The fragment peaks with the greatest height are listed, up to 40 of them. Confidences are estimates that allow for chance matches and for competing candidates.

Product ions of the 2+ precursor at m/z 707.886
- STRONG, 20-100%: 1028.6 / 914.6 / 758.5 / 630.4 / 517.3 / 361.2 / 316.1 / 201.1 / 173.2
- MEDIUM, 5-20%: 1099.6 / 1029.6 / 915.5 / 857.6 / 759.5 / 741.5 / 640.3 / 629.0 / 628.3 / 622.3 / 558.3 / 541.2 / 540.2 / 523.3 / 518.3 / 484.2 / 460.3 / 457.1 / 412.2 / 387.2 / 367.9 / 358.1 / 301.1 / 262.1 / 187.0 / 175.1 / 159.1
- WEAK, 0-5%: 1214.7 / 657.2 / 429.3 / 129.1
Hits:
#1 TVDANGVQIGVVSR (confidence 99%)
Modifications: none | Monoisotopic mass: 1413.7576 Da | Cleavages seen: 12 of 13 | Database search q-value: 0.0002 | Precursor neutral mass: 1413.757 Da
Fragment matches: 175.1 -> y_1, 262.1 -> y_2, 361.2 -> y_3, 460.3 -> y_4, 517.3 -> y_5, 630.4 -> y_6, 758.5 -> y_7, 857.6 -> y_8, 429.3 -> y_8^2, 914.6 -> y_9, 1028.6 -> y_10, 1099.6 -> y_11, 1214.7 -> y_12, 201.1 -> b_2, 316.1 -> b_3, 387.2 -> b_4, 558.3 -> b_6, 657.2 -> b_7, 741.5 -> y_7-NH3, 484.2 -> b_5-NH3, 540.2 -> b_6-H2O, 640.3 -> b_7-NH3, 173.2 -> a_2, 518.3 -> y_5 M+1, 759.5 -> y_7 M+1, 915.5 -> y_9 M+1, 1029.6 -> y_10 M+1

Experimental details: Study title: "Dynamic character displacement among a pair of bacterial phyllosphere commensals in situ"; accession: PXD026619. Species in the dataset: Rhizobium sp. Leaf68 and Sphingomonas sp. Leaf257. Two leaf commensal bacteria, Sphingomonas Leaf257 and Rhizobium Leaf68, were recovered from Arabidopsis phyllosphere after mono- or co-colonization and their proteomes compared. Growth on agar served as a reference to in planta conditions. The aim was to test whether co-occurrence shifts proteome allocation. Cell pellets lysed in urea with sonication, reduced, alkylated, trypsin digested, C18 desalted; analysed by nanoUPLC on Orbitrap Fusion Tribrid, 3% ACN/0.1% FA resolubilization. The proteins were cleaved with trypsin. The instrument in this experiment was Orbitrap Fusion; ions were fragmented by HCD. Expect fragment mass errors of up to 0.5 m/z.